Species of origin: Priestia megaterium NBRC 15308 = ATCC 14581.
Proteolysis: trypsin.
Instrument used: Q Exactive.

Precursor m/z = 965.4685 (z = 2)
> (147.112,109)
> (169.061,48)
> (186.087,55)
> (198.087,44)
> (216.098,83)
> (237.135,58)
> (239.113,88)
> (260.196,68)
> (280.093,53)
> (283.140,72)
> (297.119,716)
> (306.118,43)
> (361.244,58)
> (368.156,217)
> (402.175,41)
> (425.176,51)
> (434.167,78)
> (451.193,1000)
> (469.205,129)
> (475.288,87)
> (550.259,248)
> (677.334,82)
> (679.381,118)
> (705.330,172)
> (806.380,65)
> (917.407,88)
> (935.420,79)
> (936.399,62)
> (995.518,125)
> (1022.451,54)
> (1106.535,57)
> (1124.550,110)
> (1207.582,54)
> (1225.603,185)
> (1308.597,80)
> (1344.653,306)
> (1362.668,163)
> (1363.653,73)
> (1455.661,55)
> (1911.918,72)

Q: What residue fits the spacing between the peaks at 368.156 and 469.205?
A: The step is 101.049; threonine (T) has residue mass 101.048 and matches it.

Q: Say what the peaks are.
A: y1 147.112 | b2 169.061 | int GQ 186.087 | int NT-H2O 198.087 | int NT 216.098 | int VH 237.135 | int HT 239.113 | y2 260.196 | b3-NH3 280.093 | b3 297.119 | y3 361.244 | b4 368.156 | b5-H2O 451.193 | b5 469.205 | y4 475.288 | b6-H2O 550.259 | a7 677.334 | y6 679.381 | b7 705.330 | b8 806.380 | b9-H2O 917.407 | b9 935.420 | y9 995.518 | b10 1022.451 | y10 1124.550 | y11-H2O 1207.582 | y11 1225.603 | y12-H2O 1344.653 | y12 1362.668 | b14 1455.661

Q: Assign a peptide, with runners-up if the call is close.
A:
- [Gln->pyro-Glu]-QGQATVHTESTQGFNTLK: very strong